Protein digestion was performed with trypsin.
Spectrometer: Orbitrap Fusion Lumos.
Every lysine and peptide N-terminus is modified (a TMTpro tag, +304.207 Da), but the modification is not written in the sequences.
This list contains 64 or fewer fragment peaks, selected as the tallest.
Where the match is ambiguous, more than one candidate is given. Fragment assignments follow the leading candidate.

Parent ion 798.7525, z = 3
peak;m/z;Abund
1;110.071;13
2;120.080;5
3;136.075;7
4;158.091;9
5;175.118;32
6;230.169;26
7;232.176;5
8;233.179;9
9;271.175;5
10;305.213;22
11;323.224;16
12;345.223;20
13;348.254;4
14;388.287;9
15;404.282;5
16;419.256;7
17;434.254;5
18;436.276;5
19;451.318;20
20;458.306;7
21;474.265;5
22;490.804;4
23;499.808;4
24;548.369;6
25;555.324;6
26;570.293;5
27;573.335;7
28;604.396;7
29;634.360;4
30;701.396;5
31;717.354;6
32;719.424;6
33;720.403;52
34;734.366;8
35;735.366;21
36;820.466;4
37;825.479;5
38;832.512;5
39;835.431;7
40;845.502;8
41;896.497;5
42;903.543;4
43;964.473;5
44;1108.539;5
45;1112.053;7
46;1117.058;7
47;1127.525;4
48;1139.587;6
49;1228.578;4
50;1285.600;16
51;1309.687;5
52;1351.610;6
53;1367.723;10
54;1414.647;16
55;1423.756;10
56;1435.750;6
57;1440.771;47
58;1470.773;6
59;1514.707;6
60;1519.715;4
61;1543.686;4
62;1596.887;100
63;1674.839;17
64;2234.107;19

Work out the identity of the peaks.
120.080 -> immonium F | 136.075 -> immonium Y | 158.091 -> y1-NH3 | 175.118 -> y1 | 271.175 -> y2-NH3 | 305.213 -> tag ion | 345.223 -> y3 | 419.256 -> b1 | 474.265 -> y4 | 490.804 -> b3 2+ | 555.324 -> b4 2+ | 573.335 -> y5 | 634.360 -> b6 2+ | 720.403 -> y6 | 835.431 -> y7 | 964.473 -> y8 | 1127.525 -> y9 | 1228.578 -> y10 | 1285.600 -> y11 | 1414.647 -> y12 | 1543.686 -> y13 | 1674.839 -> b9

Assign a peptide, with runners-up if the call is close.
{"NKEQ[Deamidated]GTYEDFVEGLR": 0.99}

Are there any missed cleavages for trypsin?
1, located after K2.

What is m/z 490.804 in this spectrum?
It is b3 2+ at m/z 490.804: the first 3 residues (NKE), charge 2+.